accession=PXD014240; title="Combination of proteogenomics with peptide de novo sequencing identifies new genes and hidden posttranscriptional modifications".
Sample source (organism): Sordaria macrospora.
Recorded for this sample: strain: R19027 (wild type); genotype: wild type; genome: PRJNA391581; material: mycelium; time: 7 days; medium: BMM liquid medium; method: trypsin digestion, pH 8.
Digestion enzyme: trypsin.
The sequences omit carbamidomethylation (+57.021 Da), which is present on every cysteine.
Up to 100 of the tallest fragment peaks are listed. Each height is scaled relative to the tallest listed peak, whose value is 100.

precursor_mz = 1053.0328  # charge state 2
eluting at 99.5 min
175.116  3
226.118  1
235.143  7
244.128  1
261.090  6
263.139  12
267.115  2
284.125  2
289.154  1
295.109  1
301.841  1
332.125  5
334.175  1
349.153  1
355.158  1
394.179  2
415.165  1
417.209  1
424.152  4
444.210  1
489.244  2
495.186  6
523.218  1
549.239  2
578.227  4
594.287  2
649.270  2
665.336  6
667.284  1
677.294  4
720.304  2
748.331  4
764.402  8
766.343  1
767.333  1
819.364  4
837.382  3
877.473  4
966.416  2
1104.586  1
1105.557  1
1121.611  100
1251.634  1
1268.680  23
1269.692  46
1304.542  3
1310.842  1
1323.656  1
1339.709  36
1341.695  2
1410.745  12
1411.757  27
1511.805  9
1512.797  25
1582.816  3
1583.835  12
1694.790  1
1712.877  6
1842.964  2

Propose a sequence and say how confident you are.
#1 VYMEATAAFPFIVANSFAR [almost certain, 99%]

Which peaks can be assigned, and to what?
175.116: y1; 226.118: internal-ATA-H2O; 235.143: a2; 244.128: internal-ATA; 261.090: internal-ME; 263.139: b2; 267.115: internal-YM-CO; 295.109: internal-YM; 332.125: internal-MEA; 349.153: internal-NSF; 394.179: b3; 424.152: internal-YME; 495.186: internal-YMEA; 523.218: b4; 665.336: y6; 677.294: b6-H2O; 748.331: b7-H2O; 764.402: y7; 766.343: b7; 819.364: b8-H2O; 837.382: b8; 877.473: y8; 1104.586: y10-NH3; 1121.611: y10; 1251.634: y11-NH3; 1268.680: y11; 1323.656: b12-H2O; 1339.709: y12; 1410.745: y13; 1511.805: y14; 1582.816: y15

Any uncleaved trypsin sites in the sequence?
There are none.

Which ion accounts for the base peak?
m/z 1121.611, ion y10, the last 10 residues (PFIVANSFAR), charge 1+.

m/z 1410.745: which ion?
The ion at m/z 1410.745 is y13, corresponding to the last 13 residues (AAFPFIVANSFAR), charge 1+.